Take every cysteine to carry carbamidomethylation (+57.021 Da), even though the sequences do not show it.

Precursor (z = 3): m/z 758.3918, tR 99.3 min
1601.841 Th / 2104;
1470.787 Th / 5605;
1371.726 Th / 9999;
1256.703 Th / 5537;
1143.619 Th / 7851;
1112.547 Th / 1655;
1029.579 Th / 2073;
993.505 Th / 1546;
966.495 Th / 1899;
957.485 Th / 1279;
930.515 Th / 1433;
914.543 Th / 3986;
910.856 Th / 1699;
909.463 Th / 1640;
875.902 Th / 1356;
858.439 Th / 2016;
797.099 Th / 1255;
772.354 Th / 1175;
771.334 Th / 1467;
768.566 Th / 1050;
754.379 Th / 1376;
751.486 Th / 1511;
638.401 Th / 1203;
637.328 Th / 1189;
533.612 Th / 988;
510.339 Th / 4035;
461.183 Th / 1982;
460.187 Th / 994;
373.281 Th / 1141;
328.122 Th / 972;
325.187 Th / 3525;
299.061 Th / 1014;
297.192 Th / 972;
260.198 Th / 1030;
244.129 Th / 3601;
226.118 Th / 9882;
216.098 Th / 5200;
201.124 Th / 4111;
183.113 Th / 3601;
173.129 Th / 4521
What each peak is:
260.198  y2 +LK
373.281  y3 +I
510.339  y4 +H
638.401  y5 +Q
751.486  y6 +L
914.543  y7 +Y
1029.579  y8 +D
1143.619  y9 +N
1256.703  y10 +L
1371.726  y11 +D
1470.787  y12 +V
1601.841  y13 +M
858.439  y14++ +N
244.129  b2 +[Carbamyl]-VT
957.485  y16-NH3++
226.118  b2-H2O
325.187  b3-H2O
1112.547  b10-H2O
173.129  internal-TV-CO
183.113  internal-TV-H2O
201.124  internal-TV
216.098  internal-NT
460.187  internal-NMVD
461.183  internal-NTNM
First choice: [Carbamyl]-VTVNTNMVDLNDYLQHILK
Match probability: 99%
Modified residues: carbamylation on the N-terminus
Chemical formula: C99H161N27O32S
Mass error: +0.6 ppm
Protein match: Coatomer subunit beta (COPB1, P53618)
Taxon: Homo sapiens
Neutral mass: 2272.154 Da
Residues the ladder does not order: V1-T2, V3-T5, L18-K19

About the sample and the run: The sample derives from Homo sapiens. Recorded for this sample: strain: U2OS; treatment: untreated; time: 0 h; extract: His10-SUMO-2 conjugate purification (denaturing). Protease: trypsin. For these spectra the fragmentation method was HCD.